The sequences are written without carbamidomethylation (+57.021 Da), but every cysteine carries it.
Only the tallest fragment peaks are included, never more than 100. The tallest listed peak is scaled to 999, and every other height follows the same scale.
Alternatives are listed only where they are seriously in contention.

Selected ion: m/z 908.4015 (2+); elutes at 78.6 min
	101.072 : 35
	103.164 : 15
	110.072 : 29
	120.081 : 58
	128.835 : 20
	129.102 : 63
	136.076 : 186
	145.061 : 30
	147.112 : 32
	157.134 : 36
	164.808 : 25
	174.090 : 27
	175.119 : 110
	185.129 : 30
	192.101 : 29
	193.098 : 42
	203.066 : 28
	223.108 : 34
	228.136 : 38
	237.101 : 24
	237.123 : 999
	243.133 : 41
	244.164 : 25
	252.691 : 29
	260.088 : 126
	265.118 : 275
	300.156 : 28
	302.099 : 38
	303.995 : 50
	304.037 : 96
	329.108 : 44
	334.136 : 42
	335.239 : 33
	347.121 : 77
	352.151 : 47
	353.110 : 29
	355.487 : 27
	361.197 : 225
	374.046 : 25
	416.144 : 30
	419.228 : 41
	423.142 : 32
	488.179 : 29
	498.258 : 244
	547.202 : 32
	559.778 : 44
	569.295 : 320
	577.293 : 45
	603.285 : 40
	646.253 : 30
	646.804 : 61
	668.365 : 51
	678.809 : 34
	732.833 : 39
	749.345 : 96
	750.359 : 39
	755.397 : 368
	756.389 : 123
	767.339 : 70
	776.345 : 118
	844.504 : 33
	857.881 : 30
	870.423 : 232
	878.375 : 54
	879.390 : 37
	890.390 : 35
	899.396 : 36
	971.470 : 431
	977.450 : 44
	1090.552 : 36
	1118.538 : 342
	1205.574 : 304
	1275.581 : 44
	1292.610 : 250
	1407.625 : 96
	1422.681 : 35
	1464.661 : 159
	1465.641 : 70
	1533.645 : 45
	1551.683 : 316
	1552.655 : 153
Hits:
1) TYSGDSSFTDSVAHWR	99%
Modified residues: none
Matched intensity: 75%
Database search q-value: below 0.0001
Protein match: Pyruvate flavodoxin oxidoreductase subunit delta (porD, A0AAI8MLW5)
Neutral mass: 1814.788 Da
Fragment ions:
ion	m/z
y1 +R	175.12
y2 +W	361.20
y3 +H	498.26
y4 +A	569.30
y5 +V	668.37
y6 +S	755.40
y7 +D	870.42
y8 +T	971.47
y9 +F	1118.54
y9++	559.78
y10 +S	1205.57
y10++	603.29
y11 +S	1292.61
y11++	646.80
y12 +D	1407.63
y13 +G	1464.66
y13++	732.83
y14 +S	1551.68
y14++	776.35
y15++ +Y	857.88
b2 +TY	265.12
b3 +S	352.15
y11-NH3	1275.58
y14-H2O++	767.34
b3-H2O	334.14
a2	237.12
precursor-H2O++	899.40
internal-SG	145.06
internal-DS	203.07
internal-SGD	260.09
internal-SGDS	347.12
Imm-H	110.07
Imm-F	120.08
Imm-Y	136.08

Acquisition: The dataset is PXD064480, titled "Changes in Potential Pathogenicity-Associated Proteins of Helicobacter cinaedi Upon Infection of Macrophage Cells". The sample analysed here came from Helicobacter cinaedi CCUG 18818 = ATCC BAA-847. Bacterial cells lysed in SDS/urea, reduced with DTT, alkylated with iodoacetamide, trypsin digested, StageTip desalted; nanoLC on 50 cm C18 column, Q Exactive HF-X DDA top-15 HCD; Mascot and X! Tandem search. Sample details: strain: ATCC BAA-847. The peptides come from proteins digested with trypsin.